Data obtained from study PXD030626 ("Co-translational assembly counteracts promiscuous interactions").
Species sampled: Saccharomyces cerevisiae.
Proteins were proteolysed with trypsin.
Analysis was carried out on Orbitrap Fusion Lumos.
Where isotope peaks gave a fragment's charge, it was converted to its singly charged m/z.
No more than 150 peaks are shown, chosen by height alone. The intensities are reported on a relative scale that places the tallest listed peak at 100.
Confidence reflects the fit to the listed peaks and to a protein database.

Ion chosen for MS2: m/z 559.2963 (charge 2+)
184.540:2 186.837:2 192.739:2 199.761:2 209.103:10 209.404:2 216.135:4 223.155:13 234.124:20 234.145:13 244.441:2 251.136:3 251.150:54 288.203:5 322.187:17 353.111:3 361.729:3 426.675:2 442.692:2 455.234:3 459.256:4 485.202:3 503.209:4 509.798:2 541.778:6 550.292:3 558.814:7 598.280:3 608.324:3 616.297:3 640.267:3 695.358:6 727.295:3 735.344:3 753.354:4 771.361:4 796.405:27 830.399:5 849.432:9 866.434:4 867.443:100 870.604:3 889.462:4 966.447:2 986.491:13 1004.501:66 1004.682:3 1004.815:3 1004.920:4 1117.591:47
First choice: IHATSSSSISK (confidence 99%)
Mods: none; Chemical formula: C46H80N14O18; Precursor mass error: +0.5 ppm; Share of listed intensity explained: 77%; Bond coverage: 7 of 10; Organism: Saccharomyces cerevisiae; Observed mass: 1116.578 Da; Specificity: one end was not made by the enzyme; Order not fixed by the main ion series: S10-K11
Assigned peaks:
| m/z | ion |
|---|---|
| 867.443 | y9 |
| 1004.501 | y10 |
| 251.150 | b2 |
| 1117.591 | prec |
| 796.405 | y8 |
| 322.187 | b3 |
| 223.155 | a2 |
| 234.145 | y2 |
| 986.491 | y10-H2O |
| 209.103 | int HA |
| 849.432 | y9-H2O |
| 695.358 | y7 |
| 866.434 | b9-H2O |
| 753.354 | b8-H2O |
| 216.135 | y2-H2O |
| 771.361 | b8 |
| 608.324 | y6 |
| 550.292 | prec-H2O(2+) |